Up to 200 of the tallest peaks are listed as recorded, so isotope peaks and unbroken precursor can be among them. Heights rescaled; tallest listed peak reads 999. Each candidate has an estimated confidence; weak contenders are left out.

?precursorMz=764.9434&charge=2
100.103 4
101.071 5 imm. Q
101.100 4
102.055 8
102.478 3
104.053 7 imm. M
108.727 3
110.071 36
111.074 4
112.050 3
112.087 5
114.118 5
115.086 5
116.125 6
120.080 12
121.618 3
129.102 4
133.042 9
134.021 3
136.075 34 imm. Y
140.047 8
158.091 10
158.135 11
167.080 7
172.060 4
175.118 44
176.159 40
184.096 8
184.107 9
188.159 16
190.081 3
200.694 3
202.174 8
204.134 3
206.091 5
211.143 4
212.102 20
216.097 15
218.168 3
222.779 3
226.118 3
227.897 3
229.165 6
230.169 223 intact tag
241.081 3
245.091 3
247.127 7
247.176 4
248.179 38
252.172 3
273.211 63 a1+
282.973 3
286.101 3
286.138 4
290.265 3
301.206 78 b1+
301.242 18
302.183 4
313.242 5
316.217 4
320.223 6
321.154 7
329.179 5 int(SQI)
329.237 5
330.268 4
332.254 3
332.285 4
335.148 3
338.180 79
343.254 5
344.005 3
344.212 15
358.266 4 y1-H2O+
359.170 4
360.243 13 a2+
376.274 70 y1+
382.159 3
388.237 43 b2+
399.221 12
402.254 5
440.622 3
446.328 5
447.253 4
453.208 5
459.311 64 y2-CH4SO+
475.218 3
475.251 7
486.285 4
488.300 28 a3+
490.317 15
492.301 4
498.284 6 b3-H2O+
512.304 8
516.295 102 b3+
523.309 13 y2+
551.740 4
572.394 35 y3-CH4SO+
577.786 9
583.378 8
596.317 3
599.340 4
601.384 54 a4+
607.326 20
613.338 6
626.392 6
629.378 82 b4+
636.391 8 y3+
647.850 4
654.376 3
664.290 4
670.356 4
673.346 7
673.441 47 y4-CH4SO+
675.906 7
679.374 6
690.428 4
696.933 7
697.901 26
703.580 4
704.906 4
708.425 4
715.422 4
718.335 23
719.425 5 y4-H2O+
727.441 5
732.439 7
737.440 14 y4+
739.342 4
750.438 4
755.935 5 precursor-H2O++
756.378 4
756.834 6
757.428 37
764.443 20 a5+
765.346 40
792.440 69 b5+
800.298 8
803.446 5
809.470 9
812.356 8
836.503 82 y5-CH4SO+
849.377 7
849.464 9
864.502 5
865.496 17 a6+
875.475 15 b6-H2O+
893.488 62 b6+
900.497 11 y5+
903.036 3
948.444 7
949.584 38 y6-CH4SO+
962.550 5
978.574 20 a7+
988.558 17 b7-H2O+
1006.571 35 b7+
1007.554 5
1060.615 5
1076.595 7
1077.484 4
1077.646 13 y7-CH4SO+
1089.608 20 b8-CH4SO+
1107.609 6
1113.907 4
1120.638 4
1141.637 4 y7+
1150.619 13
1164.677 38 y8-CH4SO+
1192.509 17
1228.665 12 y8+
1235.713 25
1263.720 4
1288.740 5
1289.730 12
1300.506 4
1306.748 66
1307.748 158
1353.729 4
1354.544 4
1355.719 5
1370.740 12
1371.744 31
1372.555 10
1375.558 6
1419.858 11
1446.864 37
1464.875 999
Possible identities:
1. [TMT6plex]-ASQIYTLM[Oxidation]K[TMT6plex]: 99%
PTMs: a TMT 6/10/11-plex tag on the N-terminus, oxidation on M8 and a TMT 6/10/11-plex tag on K9
Explained intensity: 37%
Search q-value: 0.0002
Observed mass: 1527.872 Da
Residues whose order the peaks leave open: none

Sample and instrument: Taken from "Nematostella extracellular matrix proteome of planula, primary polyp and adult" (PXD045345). Source species: Nematostella vectensis. Conditions of this sample: material: decellularized mesoglea (extracellular matrix). Digestion protease: trypsin. These spectra were measured on Q Exactive.